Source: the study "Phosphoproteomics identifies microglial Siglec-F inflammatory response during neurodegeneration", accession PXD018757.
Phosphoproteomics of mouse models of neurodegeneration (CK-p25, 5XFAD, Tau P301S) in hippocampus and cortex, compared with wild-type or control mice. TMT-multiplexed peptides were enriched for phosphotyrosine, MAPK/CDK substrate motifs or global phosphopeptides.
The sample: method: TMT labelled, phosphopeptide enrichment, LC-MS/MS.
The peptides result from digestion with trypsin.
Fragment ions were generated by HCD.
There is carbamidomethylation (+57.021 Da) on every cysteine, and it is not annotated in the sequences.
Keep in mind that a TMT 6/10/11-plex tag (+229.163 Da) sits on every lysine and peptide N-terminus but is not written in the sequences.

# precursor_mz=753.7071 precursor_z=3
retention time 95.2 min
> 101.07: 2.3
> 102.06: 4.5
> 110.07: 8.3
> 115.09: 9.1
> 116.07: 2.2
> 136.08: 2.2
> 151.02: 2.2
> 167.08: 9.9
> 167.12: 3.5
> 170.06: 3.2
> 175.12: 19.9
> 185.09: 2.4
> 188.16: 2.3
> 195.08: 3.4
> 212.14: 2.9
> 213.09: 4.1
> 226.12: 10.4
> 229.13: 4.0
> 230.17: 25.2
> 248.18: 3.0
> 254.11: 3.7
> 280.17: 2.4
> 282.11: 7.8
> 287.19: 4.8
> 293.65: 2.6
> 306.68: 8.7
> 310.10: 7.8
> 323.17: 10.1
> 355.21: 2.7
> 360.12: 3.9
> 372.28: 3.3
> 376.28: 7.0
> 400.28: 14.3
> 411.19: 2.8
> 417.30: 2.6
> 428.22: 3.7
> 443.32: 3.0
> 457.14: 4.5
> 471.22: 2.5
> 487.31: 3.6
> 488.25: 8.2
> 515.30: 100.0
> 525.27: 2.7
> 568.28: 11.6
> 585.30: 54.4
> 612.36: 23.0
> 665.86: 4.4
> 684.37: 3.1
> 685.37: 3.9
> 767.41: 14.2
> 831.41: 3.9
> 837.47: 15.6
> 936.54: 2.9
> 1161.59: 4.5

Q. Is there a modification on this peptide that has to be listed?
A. Yes, modified as follows: phosphorylation on S9 and oxidation on M12.

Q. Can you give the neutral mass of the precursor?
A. 2258.099 Da, where the mass equals 3 times (m/z − 1.00728).

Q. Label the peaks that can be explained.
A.
ion	m/z
y1 +R	175.12
y4 +PSE	488.25
y5 +P	585.30
y6 +V	684.37
y7 +M[+15.9949]	831.41
b1 +G	287.19
b2 +I	400.28
b3 +D	515.30
b4 +P	612.36
b6 +PQ	837.47
b7 +V	936.54
y4-NH3	471.22
y5-NH3	568.28
y7-CH4SO	767.41
a2	372.28
a3	487.31
int(PS-H2O)	167.08
int(PS)	185.09
int(DP)	213.09
int(PQ)	226.12
int(PPQ)	323.17
int(PDM[+15.9949])	360.12
int(PPSE)	411.19
Q immonium	101.07
E immonium	102.06
intact tag	230.17

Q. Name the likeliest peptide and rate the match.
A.
- GIDPPQVLS[+79.9663]PDM[+15.9949]VPPSER | high

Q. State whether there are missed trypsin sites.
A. None were missed.

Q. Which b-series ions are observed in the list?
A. b1, b2, b3, b4, b6 and b7.

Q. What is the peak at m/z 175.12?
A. The identity of the m/z 175.12 peak is y1: the last residue (R), charge 1+.